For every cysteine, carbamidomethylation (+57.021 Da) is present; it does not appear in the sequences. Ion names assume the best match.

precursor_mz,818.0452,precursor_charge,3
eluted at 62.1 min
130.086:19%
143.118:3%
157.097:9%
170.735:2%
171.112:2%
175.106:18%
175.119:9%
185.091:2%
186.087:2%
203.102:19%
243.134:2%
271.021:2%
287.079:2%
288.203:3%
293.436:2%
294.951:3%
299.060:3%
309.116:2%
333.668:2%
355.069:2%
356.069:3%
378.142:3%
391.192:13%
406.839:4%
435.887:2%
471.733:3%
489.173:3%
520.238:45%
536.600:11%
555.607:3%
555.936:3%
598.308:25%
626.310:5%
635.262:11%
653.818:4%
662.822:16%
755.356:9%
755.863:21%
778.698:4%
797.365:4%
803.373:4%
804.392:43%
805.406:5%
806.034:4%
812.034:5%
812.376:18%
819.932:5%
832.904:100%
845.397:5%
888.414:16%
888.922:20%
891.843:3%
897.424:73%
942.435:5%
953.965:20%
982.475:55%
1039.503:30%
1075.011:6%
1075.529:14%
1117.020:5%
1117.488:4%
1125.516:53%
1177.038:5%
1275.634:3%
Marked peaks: y1 = 175.119, y3 = 391.192, y4 = 520.238, y5 = 635.262, y7 = 845.397, y8++ = 471.733, y9 = 1039.503, y10++ = 598.308, y11++ = 662.822, y12++ = 755.863, y13++ = 804.392, y14++ = 832.904, y15++ = 897.424, y16++ = 953.965, y17++ = 982.475, y19++ = 1075.011, b4 = 489.173, y11-H2O++ = 653.818, y15-H2O++ = 888.414, y15-NH3++ = 888.922, precursor-H2O+++ = 812.034, precursor-NH3+++ = 812.376, int. GL-CO = 143.118, int. GL = 171.112, int. GQ = 186.087, int. LE = 243.134
Candidates:
#1 (+42.01)-TCGQGLEGPWERPPPLDESER | firm, 99%
Molecular formula: C104H158N30O37S | Theoretical neutral mass: 2451.1125 Da | Precursor error: +0.5 ppm | Explained intensity: 69% | Bonds covered: 16 of 20 | Taxon: Homo sapiens | Measured neutral mass: 2451.114 Da

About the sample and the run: The origin of the sample is Homo sapiens. Fragmentation method: HCD.